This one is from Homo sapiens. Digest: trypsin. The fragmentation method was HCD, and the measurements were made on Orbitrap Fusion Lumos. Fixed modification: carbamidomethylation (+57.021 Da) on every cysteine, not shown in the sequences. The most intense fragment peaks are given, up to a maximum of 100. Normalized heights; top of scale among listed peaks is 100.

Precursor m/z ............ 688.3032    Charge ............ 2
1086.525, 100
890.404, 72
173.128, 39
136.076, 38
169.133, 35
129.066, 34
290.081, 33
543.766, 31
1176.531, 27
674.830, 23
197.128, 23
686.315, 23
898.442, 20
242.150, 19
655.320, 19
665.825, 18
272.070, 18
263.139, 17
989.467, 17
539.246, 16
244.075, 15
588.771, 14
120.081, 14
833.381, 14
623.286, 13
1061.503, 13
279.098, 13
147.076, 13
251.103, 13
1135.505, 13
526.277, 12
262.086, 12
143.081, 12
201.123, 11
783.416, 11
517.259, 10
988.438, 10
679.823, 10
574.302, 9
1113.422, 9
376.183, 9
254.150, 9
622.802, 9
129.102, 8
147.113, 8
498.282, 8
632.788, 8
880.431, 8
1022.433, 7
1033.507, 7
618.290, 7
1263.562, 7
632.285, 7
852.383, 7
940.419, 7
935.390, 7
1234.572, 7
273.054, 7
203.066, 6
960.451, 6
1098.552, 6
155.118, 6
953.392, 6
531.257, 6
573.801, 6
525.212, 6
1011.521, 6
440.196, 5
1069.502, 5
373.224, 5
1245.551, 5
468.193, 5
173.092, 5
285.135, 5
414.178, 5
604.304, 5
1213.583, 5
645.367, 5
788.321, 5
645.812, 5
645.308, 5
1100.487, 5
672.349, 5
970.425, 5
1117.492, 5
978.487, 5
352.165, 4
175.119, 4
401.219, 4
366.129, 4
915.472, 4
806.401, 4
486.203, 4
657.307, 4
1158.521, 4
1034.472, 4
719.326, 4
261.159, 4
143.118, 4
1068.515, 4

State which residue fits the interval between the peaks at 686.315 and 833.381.
A gap of 147.066 fits phenylalanine (F), residue mass 147.068.

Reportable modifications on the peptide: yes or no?
No, none to report.

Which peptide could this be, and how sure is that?
ECPVGFFYNDK
Probability: 0.99

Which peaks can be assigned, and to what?
147.113 = y1, 376.183 = y3, 539.246 = y4, 686.315 = y5, 833.381 = y6, 890.404 = y7, 989.467 = y8, 1086.525 = y9, 543.766 = y9^2, 290.081 = b2, 486.203 = b4, 129.102 = y1-H2O, 1068.515 = y9-H2O, 1069.502 = y9-NH3, 272.070 = b2-H2O, 468.193 = b4-H2O, 525.212 = b5-H2O, 262.086 = a2, 254.150 = internal-PVG, 352.165 = internal-GFF, 401.219 = internal-PVGF, 414.178 = internal-CPVG, 120.081 = F immonium, 136.076 = Y immonium